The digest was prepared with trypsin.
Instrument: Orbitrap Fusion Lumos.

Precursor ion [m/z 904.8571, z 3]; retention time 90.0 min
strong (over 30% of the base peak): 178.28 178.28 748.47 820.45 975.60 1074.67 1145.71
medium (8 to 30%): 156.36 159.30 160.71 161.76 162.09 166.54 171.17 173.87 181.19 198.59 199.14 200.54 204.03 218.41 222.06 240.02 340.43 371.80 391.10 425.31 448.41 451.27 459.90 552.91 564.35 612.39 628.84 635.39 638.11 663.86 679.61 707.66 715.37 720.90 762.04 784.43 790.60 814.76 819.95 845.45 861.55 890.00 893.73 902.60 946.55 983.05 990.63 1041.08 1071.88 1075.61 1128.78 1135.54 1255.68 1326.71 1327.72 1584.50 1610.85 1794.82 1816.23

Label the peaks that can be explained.
- 451.27: y3
- 564.35: y4
- 635.39: y5
- 748.47: y6
- 861.55: y7
- 975.60: y8
- 1074.67: y9
- 1145.71: y10
- 199.14: b2
- 425.31: b4
- 1255.68: b11
- 1326.71: b12
- 663.86: b12 2+
- 784.43: b14 2+
- 819.95: b15 2+
- 983.05: b18 2+
- 1327.72: b12 13C

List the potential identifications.
VVILSEKEDLEALQAVNIIAIIYR (near certain, 99%)

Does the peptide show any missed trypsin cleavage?
1, C-terminal to K7.